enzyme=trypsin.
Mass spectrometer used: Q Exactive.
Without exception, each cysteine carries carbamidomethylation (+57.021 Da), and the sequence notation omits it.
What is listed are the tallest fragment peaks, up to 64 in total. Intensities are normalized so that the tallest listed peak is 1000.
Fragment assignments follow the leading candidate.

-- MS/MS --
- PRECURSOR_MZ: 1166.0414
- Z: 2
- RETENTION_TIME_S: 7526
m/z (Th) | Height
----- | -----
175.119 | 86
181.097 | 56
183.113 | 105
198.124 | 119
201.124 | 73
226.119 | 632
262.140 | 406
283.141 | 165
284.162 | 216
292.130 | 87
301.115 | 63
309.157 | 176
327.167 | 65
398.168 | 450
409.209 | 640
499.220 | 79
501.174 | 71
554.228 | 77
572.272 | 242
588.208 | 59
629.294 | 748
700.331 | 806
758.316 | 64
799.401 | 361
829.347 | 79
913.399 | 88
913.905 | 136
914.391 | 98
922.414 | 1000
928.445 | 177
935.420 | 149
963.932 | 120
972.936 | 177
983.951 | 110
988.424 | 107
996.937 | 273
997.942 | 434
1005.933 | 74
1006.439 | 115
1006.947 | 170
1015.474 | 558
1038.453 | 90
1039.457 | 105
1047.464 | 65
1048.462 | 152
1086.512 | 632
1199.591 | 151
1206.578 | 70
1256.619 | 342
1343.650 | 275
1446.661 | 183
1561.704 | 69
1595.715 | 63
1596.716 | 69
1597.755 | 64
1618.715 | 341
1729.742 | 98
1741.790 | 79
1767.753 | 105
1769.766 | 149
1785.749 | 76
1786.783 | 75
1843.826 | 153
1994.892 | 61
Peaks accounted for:
262.140	y(2)
409.209	y(3)
572.272	y(4)
629.294	y(5)
700.331	y(6)
799.401	y(7)
928.445	y(8)
1015.474	y(9)
1086.512	y(10)
1199.591	y(11)
1256.619	y(12)
1343.650	y(13)
1618.715	y(15)
183.113	int. LS-H2O
198.124	int. PQ-CO
201.124	int. LS
226.119	int. PQ
283.141	int. PQG
292.130	int. AGY
301.115	int. QGD
309.157	int. TPQ-H2O
327.167	int. TPQ
398.168	int. PQGD
Top candidate: KLSTPQGDCSGLASEVAGYFDK via the M+1 peak
Confidence: outside chance
Competing matches: KLSTPQ(deam)GDCSGLASEVAGYFDK (outside chance)
Either deamidation, or the instrument picked a heavier isotope.
Neutral mass: 2330.068 Da (M+1 peak)